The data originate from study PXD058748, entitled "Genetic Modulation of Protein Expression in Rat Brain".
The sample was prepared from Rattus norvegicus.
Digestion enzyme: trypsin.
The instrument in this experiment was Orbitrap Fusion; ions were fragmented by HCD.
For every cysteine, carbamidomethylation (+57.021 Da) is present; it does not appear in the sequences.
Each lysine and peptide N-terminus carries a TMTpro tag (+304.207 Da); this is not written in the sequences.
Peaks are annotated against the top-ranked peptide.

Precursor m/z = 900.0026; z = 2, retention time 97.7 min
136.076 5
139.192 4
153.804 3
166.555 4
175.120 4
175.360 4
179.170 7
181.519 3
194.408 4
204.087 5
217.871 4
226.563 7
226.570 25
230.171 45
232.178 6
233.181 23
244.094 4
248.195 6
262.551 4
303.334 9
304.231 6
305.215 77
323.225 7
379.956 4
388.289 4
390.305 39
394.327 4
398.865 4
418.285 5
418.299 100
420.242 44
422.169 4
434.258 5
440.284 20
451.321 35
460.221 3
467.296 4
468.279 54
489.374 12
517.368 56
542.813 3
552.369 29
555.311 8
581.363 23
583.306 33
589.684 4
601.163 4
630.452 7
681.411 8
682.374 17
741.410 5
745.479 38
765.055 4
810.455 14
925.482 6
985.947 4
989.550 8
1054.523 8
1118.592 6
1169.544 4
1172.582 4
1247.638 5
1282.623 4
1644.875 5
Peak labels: y(1) +K = 451.321, y(2) +T = 552.369, y(3) +E = 681.411, y(4) +E = 810.455, y(5) +D = 925.482, y(6) +E = 1054.523, y(7) +D = 1169.544, b(1) +L = 418.299, b(2) +V = 517.368, b(3) +L = 630.452, b(4) +D = 745.479, b(6) +ED = 989.550, b(7) +E = 1118.592, b(8) +E = 1247.638, a(1) = 390.305, a(2) = 489.374, cleaved tag = 305.215
Rank 1: LVLDEDEETK, confident
Intensity explained: 50% | Cleavages seen: 9 of 9 | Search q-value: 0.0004 | Source protein: Transcriptional regulator ATRX (Atrx, A0A8I6GFB1) | Measured neutral mass: 1797.991 Da | Order not shown by the fragments: none